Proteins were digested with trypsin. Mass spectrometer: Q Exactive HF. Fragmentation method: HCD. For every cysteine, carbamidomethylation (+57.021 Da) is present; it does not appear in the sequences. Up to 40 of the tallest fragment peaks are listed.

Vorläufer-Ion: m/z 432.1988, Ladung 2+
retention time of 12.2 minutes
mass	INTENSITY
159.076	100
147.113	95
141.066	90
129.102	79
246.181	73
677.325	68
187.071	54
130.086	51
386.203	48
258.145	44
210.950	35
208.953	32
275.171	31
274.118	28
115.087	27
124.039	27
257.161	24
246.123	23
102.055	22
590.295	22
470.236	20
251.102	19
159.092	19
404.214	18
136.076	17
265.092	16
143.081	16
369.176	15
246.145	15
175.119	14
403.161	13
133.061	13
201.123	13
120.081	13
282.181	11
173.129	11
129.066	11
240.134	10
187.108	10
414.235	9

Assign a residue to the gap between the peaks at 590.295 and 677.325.
Gap: 87.030 | Match: serine (S) | Residue mass: 87.032

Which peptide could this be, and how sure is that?
GESWEQK, 99%

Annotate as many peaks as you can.
159.076: a(2)
147.113: y(1)
129.102: y(1)-H2O
677.325: y(5)
187.071: b(2)
130.086: y(1)-NH3
386.203: y(3)-H2O
258.145: y(2)-NH3
275.171: y(2)
274.118: internal SW
257.161: y(2)-H2O
246.123: internal SW-CO
102.055: immonium E
590.295: y(4)
159.092: immonium W
404.214: y(3)
403.161: internal ESW

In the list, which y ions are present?
y1, y2, y3, y4 and y5.